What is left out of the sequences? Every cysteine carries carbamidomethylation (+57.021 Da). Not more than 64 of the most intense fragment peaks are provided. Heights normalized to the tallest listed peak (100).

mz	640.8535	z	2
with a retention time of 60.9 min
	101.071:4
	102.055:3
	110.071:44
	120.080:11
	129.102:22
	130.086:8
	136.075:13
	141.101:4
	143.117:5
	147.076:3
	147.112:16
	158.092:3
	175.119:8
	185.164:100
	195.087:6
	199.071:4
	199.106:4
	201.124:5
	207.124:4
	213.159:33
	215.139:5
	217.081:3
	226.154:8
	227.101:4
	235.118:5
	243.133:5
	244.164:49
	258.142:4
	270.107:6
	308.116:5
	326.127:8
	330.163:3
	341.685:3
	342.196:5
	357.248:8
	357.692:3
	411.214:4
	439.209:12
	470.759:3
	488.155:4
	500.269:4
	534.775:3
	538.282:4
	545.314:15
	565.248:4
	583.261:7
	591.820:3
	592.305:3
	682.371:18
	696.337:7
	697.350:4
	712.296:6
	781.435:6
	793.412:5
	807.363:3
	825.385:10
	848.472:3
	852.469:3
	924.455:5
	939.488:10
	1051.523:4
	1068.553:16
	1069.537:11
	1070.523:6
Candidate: VIESAVHGMLPK [99%]
Modifications: none; Elemental formula: C57H97N15O16S; Explained intensity: 71%; Observed mass: 1279.692 Da
What each peak is:
imm(E)	102.06
imm(H)	110.07
y(1)-18	129.10
y(1)-17	130.09
y(1)	147.11
a(2)	185.16
int HG	195.09
int ES-18	199.07
b(2)	213.16
int IE-28	215.14
int ES	217.08
y(2)-18	226.15
int IE	243.13
y(2)	244.16
int SAV	258.14
int HGM	326.13
int IES	330.16
y(6)^2+	341.69
b(3)	342.20
y(3)	357.25
int HGML	439.21
b(5)	500.27
y(10)^2+	534.78
y(5)	545.31
y(6)	682.37
y(7)	781.44
b(8)	793.41
y(8)	852.47
b(9)	924.46
y(10)-17	1051.52
y(10)	1068.55

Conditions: Digestion protease: trypsin. Recorded with HCD fragmentation (instrument: Q Exactive).